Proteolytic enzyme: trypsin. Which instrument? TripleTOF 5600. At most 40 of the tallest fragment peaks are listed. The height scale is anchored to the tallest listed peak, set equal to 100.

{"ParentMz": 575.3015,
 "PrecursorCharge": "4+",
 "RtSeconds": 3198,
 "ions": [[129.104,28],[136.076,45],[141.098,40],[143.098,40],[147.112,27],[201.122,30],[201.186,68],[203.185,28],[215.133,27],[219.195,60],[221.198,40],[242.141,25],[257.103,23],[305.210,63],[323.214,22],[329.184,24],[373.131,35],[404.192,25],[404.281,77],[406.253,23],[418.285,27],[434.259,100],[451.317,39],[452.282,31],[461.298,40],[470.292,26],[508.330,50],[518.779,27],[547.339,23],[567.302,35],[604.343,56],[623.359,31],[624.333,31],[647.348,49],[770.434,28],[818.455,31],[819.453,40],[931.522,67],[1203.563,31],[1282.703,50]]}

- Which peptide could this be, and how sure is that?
  [+304.2054]-FN[+0.9840]GESTFDVLIFDGK[+304.2054]
Assignment confidence: confident
Runners-up: n/a

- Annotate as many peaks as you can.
  y1 451.317
y2 508.330
y3 623.359
y4 770.434
b1 452.282
b2 567.302
b3 624.333
b8 1203.563
intact tag 305.210